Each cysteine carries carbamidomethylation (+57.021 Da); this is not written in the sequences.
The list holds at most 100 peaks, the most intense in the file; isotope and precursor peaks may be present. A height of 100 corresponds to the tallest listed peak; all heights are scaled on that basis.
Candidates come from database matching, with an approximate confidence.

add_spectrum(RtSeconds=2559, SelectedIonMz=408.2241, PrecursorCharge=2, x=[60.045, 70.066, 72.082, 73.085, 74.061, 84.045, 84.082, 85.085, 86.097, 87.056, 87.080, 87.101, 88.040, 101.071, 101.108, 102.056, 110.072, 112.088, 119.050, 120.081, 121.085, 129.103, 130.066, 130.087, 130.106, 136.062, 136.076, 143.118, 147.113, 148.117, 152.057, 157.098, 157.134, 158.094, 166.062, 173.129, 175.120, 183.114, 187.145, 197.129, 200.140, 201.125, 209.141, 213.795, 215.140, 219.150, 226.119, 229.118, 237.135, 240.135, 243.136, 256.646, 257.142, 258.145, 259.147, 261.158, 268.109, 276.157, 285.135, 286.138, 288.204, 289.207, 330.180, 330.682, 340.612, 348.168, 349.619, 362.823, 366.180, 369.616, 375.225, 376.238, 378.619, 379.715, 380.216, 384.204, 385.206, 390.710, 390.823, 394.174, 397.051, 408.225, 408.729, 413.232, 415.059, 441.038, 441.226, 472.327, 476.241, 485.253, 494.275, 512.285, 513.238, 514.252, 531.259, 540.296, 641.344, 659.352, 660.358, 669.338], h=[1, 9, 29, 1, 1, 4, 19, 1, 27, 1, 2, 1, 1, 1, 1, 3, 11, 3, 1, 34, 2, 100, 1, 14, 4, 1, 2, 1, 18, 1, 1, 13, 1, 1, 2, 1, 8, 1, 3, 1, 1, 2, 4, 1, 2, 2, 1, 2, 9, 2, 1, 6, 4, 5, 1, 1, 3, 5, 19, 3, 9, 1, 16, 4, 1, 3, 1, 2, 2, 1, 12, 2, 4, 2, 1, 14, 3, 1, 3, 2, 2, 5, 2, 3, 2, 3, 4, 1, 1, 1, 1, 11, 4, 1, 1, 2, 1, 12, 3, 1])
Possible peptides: {"GVFHVEK": "99%"}
Mods: none
Elemental formula: C38H58N10O10
Calculated monoisotopic mass: 814.4337 Da
Matched intensity: 77%
Backbone bonds with an ion: 6 of 6
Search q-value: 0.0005
Neutral mass: 814.434 Da
Peak labels: 147.11 y1+, 276.16 y2+, 375.23 y3+, 512.29 y4+, 256.65 y4++, 659.35 y5+, 330.18 y5++, 379.72 y6++, 157.10 b2+, 441.23 b4+, 540.30 b5+, 669.34 b6+, 130.09 y1-NH3+, 258.15 y2-H2O+, 494.28 y4-H2O+, 641.34 y5-H2O+, 129.10 a2+, 413.23 a4+, 408.23 parent++, 201.13 internal-VE-CO, 209.14 internal-HV-CO, 229.12 internal-VE, 237.14 internal-HV, 257.14 internal-FH-CO, 285.14 internal-FH, 348.17 internal-HVE-H2O, 366.18 internal-HVE, 384.20 internal-VFH, 72.08 imm(V), 84.05 imm(E-H2O), 84.08 imm(K-NH3), 101.11 imm(K), 102.06 imm(E), 110.07 imm(H), 120.08 imm(F), 73.09 imm(V) M+1, 85.09 imm(K-NH3) M+1, 121.09 imm(F) M+1, 130.11 a2+ M+1, 148.12 y1+ M+1, 259.15 y2-H2O+ M+1, 286.14 internal-FH M+1, 330.68 y5++ M+1, 380.22 y6++ M+1, 385.21 internal-VFH M+1, 408.73 parent++ M+1, 660.36 y5+ M+1

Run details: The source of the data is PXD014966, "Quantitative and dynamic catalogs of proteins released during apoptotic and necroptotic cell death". Sample origin: Homo sapiens. Conditions of this sample: time: 1 h; method: label-free. The digestion used trypsin. Fragmentation mode: HCD.